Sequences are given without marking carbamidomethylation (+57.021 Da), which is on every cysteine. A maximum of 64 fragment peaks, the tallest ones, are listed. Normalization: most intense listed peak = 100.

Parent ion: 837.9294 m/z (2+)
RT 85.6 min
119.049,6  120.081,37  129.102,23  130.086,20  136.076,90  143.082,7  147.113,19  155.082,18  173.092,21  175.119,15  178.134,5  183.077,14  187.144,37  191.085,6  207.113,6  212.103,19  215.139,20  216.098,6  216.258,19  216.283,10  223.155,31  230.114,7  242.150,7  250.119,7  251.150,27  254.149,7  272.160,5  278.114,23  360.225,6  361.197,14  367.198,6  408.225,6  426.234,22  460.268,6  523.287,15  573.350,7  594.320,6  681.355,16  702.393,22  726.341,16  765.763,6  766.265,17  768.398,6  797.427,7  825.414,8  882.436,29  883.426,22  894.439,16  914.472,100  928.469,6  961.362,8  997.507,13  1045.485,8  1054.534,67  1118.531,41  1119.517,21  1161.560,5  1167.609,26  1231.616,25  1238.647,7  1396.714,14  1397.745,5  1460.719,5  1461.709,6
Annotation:
914.47,y7+
1054.53,y9-CH4SO+
1118.53,y9+
187.14,a2+
1167.61,y10-CH4SO+
1231.62,y10+
702.39,y5+
426.23,b5-H2O+
215.14,b2+
212.10,internal GTA-H2O
175.12,y1+
1396.71,y13-CH4SO+
361.20,y2+
997.51,y8-CH4SO+
573.35,y4+
254.15,b3-H2O+
242.15,internal ALG
230.11,internal GTA
1238.65,y11-CH4SO+
460.27,y3+
272.16,b3+
1460.72,y13+
Matches:
- TLGTALGM[Oxidation]PDEIVWR, near certain, 99%
Modified residues: oxidation on M8; Elemental formula: C74H119N19O23S; Calculated monoisotopic mass: 1673.8447 Da; Matched intensity: 43%; Bonds covered: 10 of 14; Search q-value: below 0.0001; Protein match: GMP synthase [glutamine-hydrolyzing] (guaA, Q8DU81); Protein positions: 378-392; Taxon: Streptococcus mutans; Observed mass: 1673.844 Da; Stretches of unproven order: T1-L2, T4-A5, G7-M8, P9-D10

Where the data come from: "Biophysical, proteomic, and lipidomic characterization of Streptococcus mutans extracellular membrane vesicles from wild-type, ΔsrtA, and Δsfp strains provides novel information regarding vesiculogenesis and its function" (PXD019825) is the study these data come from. The sample was taken from Streptococcus mutans serotype C. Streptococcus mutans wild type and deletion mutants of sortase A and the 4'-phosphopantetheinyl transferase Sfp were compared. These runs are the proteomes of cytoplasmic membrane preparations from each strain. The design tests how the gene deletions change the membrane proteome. Conditions of this sample: material: cytoplasmic membrane; medium: Terleckyj defined medium; genotype: srtA deletion. Digested with trypsin. Mass spectrometer used: Q Exactive HF.